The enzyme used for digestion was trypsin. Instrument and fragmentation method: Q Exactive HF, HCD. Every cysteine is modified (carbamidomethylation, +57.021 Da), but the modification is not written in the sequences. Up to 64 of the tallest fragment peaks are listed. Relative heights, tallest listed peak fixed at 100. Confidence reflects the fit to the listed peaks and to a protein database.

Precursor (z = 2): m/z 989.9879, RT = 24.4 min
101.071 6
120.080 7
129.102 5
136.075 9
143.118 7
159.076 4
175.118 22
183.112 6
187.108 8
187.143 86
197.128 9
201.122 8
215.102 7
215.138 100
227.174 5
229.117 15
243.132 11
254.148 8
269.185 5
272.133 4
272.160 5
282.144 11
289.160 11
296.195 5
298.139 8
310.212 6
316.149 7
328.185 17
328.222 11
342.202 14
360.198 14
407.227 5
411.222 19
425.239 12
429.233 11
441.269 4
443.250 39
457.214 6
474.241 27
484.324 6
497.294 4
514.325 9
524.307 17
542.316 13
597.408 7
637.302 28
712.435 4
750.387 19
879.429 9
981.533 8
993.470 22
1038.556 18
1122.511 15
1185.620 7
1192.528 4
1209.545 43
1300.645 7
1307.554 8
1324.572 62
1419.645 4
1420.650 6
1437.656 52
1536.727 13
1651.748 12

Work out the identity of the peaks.
175.118 → y1 +R
289.160 → y2 +N
360.198 → y3 +A
474.241 → y4 +N
637.302 → y5 +Y
750.387 → y6 +L
879.429 → y7 +E
993.470 → y8 +N
1122.511 → y9 +E
1209.545 → y10 +S
1324.572 → y11 +D
1437.656 → y12 +L
1536.727 → y13 +V
1651.748 → y14 +D
215.138 → b2 +TL
328.222 → b3 +L
443.250 → b4 +D
542.316 → b5 +V
272.133 → y2-17
457.214 → y4-17
1192.528 → y10-17
1307.554 → y11-17
1419.645 → y12-18
197.128 → b2-18
310.212 → b3-18
425.239 → b4-18
524.307 → b5-18
187.143 → a2
514.325 → a5
187.108 → internal DV-28
201.122 → internal LD-28
215.102 → internal DV
227.174 → internal LL
229.117 → internal LD
243.132 → internal EL
298.139 → internal LDS-18
316.149 → internal LDS
328.185 → internal LDV
342.202 → internal LLD
441.269 → internal LLDV
136.075 → Y immonium
1420.650 → y12-18 isotope

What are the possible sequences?
* TLLDVLDSENELYNANR 0.99